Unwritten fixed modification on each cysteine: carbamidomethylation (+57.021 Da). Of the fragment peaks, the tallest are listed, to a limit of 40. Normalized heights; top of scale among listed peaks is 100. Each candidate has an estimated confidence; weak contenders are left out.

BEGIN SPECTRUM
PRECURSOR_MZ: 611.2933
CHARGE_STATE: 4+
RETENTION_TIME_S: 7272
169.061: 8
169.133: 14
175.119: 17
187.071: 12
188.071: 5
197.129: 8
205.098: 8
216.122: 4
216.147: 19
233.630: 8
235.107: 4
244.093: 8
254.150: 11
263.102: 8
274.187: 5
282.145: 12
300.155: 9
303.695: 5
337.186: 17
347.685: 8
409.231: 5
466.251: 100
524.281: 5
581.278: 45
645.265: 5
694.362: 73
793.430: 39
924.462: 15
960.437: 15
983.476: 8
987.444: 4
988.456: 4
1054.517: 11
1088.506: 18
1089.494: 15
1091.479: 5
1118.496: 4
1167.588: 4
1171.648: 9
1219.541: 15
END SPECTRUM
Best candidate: EGLMTTIHAYTGDQMVLDGPHR (0.90)
Theoretical neutral mass: 2441.1468 Da; Share of listed intensity explained: 59%; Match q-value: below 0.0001; Protein: Glyceraldehyde-3-phosphate dehydrogenase (gapC, Q8DVV3); Organism: Streptococcus mutans
Matched peaks:
466.251	y4
694.362	y6
581.278	y5
793.430	y7
175.119	y1
187.071	b2
282.145	b3-H2O
300.155	b3
244.093	int. DQ
233.630	y4(2+)
169.061	b2-H2O
347.685	y6(2+)
409.231	y3
235.107	int. AY

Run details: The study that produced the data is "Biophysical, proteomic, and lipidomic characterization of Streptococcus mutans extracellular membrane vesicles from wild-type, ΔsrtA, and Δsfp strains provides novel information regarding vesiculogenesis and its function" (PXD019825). Origin (species): Streptococcus mutans serotype C. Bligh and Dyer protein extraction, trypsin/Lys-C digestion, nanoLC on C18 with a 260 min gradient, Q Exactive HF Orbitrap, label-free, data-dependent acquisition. Conditions of this sample: material: cytoplasmic membrane; medium: Terleckyj defined medium; genotype: srtA deletion. The peptides result from digestion with trypsin. The spectra were recorded on Q Exactive HF.